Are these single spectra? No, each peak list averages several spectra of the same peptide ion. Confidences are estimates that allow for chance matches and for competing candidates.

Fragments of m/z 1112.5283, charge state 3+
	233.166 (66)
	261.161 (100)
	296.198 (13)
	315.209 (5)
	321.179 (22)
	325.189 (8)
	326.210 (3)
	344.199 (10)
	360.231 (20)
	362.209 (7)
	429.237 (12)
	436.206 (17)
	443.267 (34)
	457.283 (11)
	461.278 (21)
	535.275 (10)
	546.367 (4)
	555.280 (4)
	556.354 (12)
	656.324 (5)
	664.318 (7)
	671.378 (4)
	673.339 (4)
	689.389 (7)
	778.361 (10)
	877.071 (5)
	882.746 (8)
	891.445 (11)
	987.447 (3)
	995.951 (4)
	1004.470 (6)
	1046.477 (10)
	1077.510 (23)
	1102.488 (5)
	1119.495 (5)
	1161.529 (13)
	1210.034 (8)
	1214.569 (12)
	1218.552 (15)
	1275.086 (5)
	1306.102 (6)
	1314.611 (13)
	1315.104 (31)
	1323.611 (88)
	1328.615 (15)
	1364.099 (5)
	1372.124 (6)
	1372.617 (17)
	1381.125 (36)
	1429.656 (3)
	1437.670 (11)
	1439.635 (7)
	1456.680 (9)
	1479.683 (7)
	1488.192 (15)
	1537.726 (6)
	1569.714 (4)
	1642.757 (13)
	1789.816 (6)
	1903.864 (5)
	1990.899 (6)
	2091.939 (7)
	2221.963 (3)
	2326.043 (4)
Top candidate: FLVTIDPLN[+0.9840]TETSNFWQNHGELNEVDSSK
ID confidence: high, 99%
Modifications: deamidation on N9
Elemental formula: C147H219N37O52
Matched intensity: 64%
Protein: Formate dehydrogenase-O major subunit (fdoG, P32176)
Location: 578-606
Residues whose order the peaks leave open: F1-L2, I5-D6, P7-N9, T10-E11, G20-E21, S27-K29
Matched peaks:
mz,ion
261.16,b_2
233.17,a_2
443.27,b_4-18
1315.10,y_23-18^2+
1077.51,y_10
321.18,y_3
461.28,b_4
360.23,b_3
1372.62,y_24-18^2+
436.21,y_4
1328.62,y_12
1161.53,y_20^2+
1642.76,y_14
556.35,b_5-18
429.24,int. VTID
1214.57,y_11
891.45,y_8
778.36,y_7
535.28,y_5
1046.48,y_18^2+
1456.68,y_13
1210.03,y_21-18^2+
1439.64,y_13-17
664.32,y_6
1479.68,y_26-18^2+
2091.94,y_18
689.39,b_6
1990.90,y_17
1789.82,y_15
1903.86,y_16
1102.49,y_19-17^2+
995.95,y_17^2+
671.38,b_6-18
1429.66,y_25-17^2+
987.45,y_17-17^2+

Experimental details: Sample source (organism): Escherichia coli. Fragmentation technique: HCD.